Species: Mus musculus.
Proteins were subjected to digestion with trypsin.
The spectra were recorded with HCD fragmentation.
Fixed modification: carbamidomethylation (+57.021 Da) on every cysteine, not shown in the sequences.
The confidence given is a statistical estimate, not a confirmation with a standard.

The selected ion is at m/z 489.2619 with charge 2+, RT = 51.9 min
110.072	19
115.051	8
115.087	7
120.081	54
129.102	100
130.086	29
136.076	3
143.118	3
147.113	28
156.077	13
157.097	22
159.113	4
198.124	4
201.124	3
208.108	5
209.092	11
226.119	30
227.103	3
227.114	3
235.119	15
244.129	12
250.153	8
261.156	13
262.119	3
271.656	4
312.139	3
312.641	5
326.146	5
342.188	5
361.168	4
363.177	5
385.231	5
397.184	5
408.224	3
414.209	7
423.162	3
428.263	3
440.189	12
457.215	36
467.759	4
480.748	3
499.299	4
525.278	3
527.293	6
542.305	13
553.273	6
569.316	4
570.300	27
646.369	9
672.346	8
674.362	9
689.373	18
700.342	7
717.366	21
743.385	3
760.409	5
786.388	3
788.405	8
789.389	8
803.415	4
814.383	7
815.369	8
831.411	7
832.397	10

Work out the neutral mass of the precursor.
Subtract 1.00728 from the m/z and multiply the result by 2: 976.509 Da.

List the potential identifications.
[+43.0058]-AARDIFNK
Match probability: 90%

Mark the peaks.
b1 115.051
immonium F 120.081
y1-H2O 129.102
y1-NH3 130.086
y1 147.113
y2-NH3 244.129
y2 261.156
b3 342.188
y3 408.224
b4-NH3 440.189
b4 457.215
prec-NH3++ 480.748
a5 542.305
b5-NH3 553.273
b5 570.300
a6 689.373
b6-NH3 700.342
b6 717.366
a7 803.415
b7-NH3 814.383
b7 831.411